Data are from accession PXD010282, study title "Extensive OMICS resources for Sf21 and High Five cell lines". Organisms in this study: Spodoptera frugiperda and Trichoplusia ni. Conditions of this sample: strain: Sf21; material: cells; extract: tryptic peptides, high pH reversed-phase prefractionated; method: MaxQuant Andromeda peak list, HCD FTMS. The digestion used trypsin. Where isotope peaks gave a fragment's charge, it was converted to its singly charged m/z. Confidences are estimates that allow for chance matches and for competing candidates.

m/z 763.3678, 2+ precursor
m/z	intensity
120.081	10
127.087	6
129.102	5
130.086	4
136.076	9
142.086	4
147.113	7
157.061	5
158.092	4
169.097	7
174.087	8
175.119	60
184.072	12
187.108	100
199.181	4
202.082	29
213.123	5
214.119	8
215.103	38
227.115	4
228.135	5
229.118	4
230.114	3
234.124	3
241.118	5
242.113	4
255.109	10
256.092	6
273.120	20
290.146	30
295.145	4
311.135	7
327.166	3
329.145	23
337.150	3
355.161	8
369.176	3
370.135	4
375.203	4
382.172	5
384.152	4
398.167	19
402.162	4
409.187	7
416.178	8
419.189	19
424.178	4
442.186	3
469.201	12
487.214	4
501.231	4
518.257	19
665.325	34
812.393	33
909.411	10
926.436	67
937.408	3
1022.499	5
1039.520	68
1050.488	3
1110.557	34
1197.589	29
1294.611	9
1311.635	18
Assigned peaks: {"y1": 175.119, "y2": 290.146, "y3": 419.189, "y4": 518.257, "y5": 665.325, "y6": 812.393, "y7": 926.436, "y8": 1039.520, "y9": 1110.557, "y10": 1197.589, "y11": 1311.635, "b2": 215.103, "b3": 329.145, "b4": 416.178, "b5": 487.214, "y1-NH3": 158.092, "y2-NH3": 273.120, "y3-NH3": 402.162, "y4-NH3": 501.231, "y7-NH3": 909.411, "y8-NH3": 1022.499, "y11-NH3": 1294.611, "b3-H2O": 311.135, "b4-H2O": 398.167, "b5-H2O": 469.201, "a2": 187.108, "int(NS-CO)": 174.087, "int(NS-H2O)": 184.072, "int(NS)": 202.082, "int(VN)": 214.119, "int(LN)": 228.135, "int(VE)": 229.118, "int(FF)": 295.145, "int(LNF)": 375.203, "int(NFF)": 409.187, "immonium F": 120.081}
Putative peptide: DVNSALNFFVEDR
P(correct): 99%
Formula: C67H100N18O23 | Explained intensity: 85% | Bonds covered: 11 of 12 | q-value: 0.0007 | Neutral mass: 1524.721 Da